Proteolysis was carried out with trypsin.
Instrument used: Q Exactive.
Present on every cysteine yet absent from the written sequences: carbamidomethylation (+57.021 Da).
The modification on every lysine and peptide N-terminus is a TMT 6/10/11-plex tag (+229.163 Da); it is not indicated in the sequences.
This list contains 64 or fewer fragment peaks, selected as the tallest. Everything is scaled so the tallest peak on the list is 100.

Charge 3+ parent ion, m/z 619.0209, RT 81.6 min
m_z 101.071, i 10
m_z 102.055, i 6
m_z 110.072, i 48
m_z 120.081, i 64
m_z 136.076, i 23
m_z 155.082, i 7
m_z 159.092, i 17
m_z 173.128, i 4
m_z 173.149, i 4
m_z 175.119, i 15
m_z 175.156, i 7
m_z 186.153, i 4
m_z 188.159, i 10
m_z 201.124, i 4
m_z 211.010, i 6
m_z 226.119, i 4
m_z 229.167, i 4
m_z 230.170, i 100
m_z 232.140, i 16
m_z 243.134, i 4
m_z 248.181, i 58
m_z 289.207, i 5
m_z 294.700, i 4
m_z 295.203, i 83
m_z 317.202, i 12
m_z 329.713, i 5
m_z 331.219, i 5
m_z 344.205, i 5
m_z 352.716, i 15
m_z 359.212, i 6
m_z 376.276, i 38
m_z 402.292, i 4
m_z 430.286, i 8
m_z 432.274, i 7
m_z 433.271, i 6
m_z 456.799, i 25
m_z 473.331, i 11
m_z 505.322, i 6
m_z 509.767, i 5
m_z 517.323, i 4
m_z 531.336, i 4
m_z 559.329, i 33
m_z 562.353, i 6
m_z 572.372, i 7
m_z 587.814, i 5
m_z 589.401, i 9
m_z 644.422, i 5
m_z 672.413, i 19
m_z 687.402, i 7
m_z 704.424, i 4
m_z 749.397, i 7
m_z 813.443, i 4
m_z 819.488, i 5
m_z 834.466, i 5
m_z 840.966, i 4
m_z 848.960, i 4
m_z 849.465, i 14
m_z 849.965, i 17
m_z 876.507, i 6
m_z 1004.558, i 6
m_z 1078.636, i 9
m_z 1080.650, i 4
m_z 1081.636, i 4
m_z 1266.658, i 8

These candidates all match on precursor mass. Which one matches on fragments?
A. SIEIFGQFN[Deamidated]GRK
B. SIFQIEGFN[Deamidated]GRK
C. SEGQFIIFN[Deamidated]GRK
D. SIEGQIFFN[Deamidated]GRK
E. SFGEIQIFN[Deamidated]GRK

Candidate A.

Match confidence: firm, 99%
Peak annotations: y1 +K (376.28); y3 +GR (589.40); y3^2+ (295.20); y4 +N[Deamidated] (704.42); y4^2+ (352.72); b1 +S (317.20); b2 +I (430.29); b3 +E (559.33); b4 +I (672.41); b5 +F (819.49); b6 +G (876.51); b7 +Q (1004.56); b9 +FN[Deamidated] (1266.66); y3-NH3 (572.37); y4-NH3 (687.40); y4-NH3^2+ (344.21); y5-NH3 (834.47); a1 (289.21); a2 (402.29); a3 (531.34); a4 (644.42); int(IE) (243.13); immonium Q (101.07); immonium E (102.06); immonium F (120.08); whole tag (230.17)